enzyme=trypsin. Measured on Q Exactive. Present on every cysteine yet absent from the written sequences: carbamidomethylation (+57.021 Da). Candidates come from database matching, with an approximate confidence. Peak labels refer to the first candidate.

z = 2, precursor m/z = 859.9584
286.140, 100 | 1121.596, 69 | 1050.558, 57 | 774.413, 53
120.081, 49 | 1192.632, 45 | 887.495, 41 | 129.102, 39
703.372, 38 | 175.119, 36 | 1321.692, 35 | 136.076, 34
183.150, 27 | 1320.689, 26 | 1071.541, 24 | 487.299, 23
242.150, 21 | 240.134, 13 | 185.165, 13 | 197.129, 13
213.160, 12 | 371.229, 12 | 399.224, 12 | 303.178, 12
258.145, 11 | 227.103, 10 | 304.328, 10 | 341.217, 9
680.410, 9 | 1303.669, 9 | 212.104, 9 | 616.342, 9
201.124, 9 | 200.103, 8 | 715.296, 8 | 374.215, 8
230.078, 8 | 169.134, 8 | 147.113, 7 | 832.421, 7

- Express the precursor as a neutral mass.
  Applying (m/z − 1.00728) × 2 yields 1717.902 Da.

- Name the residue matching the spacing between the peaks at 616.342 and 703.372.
  Gap of 87.030 observed, consistent with residue mass 87.032 for serine (S).

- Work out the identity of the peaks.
  286.140 (b3) | 1121.596 (y10) | 1050.558 (y9) | 774.413 (y7) | 1192.632 (y11) | 887.495 (y8) | 703.372 (y6) | 175.119 (y1) | 1321.692 (y12 13C) | 136.076 (imm. Y) | 1320.689 (y12) | 487.299 (y4) | 242.150 (int IQ) | 185.165 (int VI-CO) | 213.160 (int VI) | 371.229 (a4) | 399.224 (b4) | 303.178 (y2) | 258.145 (a3) | 341.217 (int VIQ) | 1303.669 (y12-NH3) | 616.342 (y5) | 200.103 (int QA) | 374.215 (y3) | 832.421 (b8)

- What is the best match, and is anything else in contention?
  - ADVIQAAYLASELAQR	confident

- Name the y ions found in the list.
  y1, y2, y3, y4, y5, y6, y7, y8, y9, y10, y11 and y12.

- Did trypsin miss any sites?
  No site was missed.

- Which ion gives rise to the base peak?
  The m/z 286.140 peak is b3, meaning the first 3 residues (ADV), charge 1+.